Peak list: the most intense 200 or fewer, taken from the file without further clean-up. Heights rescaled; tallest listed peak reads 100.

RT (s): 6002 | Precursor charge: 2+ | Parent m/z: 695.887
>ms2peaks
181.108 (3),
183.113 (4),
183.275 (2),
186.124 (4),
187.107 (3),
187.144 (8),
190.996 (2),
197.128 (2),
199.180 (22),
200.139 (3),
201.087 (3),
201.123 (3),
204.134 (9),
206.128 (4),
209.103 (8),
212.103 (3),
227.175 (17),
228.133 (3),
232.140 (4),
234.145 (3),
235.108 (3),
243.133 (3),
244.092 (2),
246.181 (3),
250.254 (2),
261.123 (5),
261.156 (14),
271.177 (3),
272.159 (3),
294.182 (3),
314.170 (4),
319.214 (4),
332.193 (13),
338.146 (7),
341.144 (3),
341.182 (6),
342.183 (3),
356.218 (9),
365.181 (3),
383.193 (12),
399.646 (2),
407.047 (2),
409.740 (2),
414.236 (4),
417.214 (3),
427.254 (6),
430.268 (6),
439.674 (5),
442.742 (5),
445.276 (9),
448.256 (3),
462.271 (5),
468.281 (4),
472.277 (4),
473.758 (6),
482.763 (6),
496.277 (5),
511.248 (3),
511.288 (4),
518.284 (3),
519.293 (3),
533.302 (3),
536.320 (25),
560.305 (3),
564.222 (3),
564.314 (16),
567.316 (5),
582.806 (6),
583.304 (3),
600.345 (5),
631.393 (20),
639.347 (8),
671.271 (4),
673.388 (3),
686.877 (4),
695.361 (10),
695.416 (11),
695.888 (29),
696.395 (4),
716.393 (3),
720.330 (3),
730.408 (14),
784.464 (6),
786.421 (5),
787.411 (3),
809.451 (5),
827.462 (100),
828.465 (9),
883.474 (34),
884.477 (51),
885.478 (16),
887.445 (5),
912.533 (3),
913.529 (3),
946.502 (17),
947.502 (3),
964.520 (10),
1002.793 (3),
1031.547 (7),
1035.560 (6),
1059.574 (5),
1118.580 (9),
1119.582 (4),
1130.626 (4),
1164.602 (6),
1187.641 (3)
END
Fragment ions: 181.108 (int AH-CO), 186.124 (y_2-H2O), 187.107 (y_2-NH3), 199.180 (a_2), 201.087 (int EA), 204.134 (y_2), 209.103 (int AH), 227.175 (b_2), 243.133 (int LE), 261.156 (y_3), 314.170 (int LEA), 332.193 (y_4), 338.146 (int EAH), 356.218 (b_3), 383.193 (int PGLD), 414.236 (y_9++), 427.254 (b_4), 445.276 (y_5), 473.758 (b_9++), 482.763 (y_10++), 496.277 (int PGLDL), 518.284 (y_11++), 536.320 (a_5), 560.305 (y_6), 564.314 (b_5), 567.316 (int PGLDLA), 582.806 (y_12++), 583.304 (y_12++ M+1), 639.347 (y_13++), 673.388 (y_7), 686.877 (parent-H2O++), 695.888 (parent++), 696.395 (parent++ M+1), 730.408 (y_8), 809.451 (y_9-H2O), 827.462 (y_9), 828.465 (y_9 M+1), 946.502 (b_9), 947.502 (b_9 M+1), 964.520 (y_10), 1035.560 (y_11), 1059.574 (b_10), 1130.626 (b_11), 1164.602 (y_12), 1187.641 (b_12)
Match: LLEAHPGLDLAGGK
Estimated probability: 0.99
Monoisotopic mass: 1389.7616 Da; Share of listed intensity explained: 57%; Bond coverage: 12 of 13; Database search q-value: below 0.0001; Source protein: tRNA(Ile)-lysidine synthase (tilS, Q8KC15); Species: Chlorobaculum tepidum; Order not shown by the fragments: G13-K14

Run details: Organism(s): Chlorobaculum tepidum TLS. The proteins underwent trypsin digestion. MS/MS fragmentation: HCD.